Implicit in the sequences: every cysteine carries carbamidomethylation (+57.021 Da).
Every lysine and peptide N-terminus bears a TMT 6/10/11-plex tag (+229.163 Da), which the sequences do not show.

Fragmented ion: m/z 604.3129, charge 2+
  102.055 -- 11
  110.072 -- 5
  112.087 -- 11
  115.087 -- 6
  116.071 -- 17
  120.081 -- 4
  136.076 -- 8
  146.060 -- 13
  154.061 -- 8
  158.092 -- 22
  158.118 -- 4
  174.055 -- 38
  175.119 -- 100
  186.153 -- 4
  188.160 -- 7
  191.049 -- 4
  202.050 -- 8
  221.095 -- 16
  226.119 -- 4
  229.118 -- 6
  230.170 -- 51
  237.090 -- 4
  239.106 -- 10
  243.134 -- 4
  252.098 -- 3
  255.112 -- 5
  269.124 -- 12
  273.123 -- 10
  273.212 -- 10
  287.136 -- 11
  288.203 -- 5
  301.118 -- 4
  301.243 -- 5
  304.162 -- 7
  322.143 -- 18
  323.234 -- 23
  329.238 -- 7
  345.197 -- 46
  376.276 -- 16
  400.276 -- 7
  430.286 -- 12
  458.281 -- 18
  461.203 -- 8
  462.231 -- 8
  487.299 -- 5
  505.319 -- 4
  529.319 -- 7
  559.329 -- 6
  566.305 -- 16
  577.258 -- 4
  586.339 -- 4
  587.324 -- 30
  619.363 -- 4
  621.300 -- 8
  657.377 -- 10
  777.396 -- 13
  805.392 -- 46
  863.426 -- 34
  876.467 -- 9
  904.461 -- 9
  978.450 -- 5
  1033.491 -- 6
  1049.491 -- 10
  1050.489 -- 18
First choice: DLEW(diox)VER - 90%
Modifications: dioxidation on W4; Chemical formula: C50[13C]4H83N12[15N]O18; Matched intensity: 55%; Bonds covered: 6 of 6; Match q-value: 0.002; Taxon: Mus musculus; Observed mass: 1206.611 Da
Peak identities:
  102.055 -- 11 = immonium E
  110.072 -- 5 = unknown
  112.087 -- 11 = immonium R-17
  115.087 -- 6 = unknown
  116.071 -- 17 = unknown
  120.081 -- 4 = unknown
  136.076 -- 8 = unknown
  146.060 -- 13 = unknown
  154.061 -- 8 = unknown
  158.092 -- 22 = y1-17
  158.118 -- 4 = unknown
  174.055 -- 38 = unknown
  175.119 -- 100 = y1
  186.153 -- 4 = unknown
  188.160 -- 7 = unknown
  191.049 -- 4 = unknown
  202.050 -- 8 = unknown
  221.095 -- 16 = unknown
  226.119 -- 4 = unknown
  229.118 -- 6 = int VE
  230.170 -- 51 = tag ion
  237.090 -- 4 = unknown
  239.106 -- 10 = unknown
  243.134 -- 4 = int LE
  252.098 -- 3 = unknown
  255.112 -- 5 = unknown
  269.124 -- 12 = unknown
  273.123 -- 10 = unknown
  273.212 -- 10 = unknown
  287.136 -- 11 = y2-17
  288.203 -- 5 = unknown
  301.118 -- 4 = unknown
  301.243 -- 5 = unknown
  304.162 -- 7 = y2
  322.143 -- 18 = unknown
  323.234 -- 23 = unknown
  329.238 -- 7 = unknown
  345.197 -- 46 = b1
  376.276 -- 16 = unknown
  400.276 -- 7 = unknown
  430.286 -- 12 = a2
  458.281 -- 18 = b2
  461.203 -- 8 = int LEW(diox)
  462.231 -- 8 = unknown
  487.299 -- 5 = unknown
  505.319 -- 4 = unknown
  529.319 -- 7 = unknown
  559.329 -- 6 = a3
  566.305 -- 16 = unknown
  577.258 -- 4 = unknown
  586.339 -- 4 = unknown
  587.324 -- 30 = b3
  619.363 -- 4 = unknown
  621.300 -- 8 = y4
  657.377 -- 10 = unknown
  777.396 -- 13 = a4
  805.392 -- 46 = b4
  863.426 -- 34 = y6
  876.467 -- 9 = a5
  904.461 -- 9 = b5
  978.450 -- 5 = unknown
  1033.491 -- 6 = unknown
  1049.491 -- 10 = unknown
  1050.489 -- 18 = unknown

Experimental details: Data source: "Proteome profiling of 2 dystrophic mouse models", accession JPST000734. Taxonomy: Mus musculus. Enzyme: trypsin. The mass spectrometer used was Q Exactive, with HCD as the fragmentation method.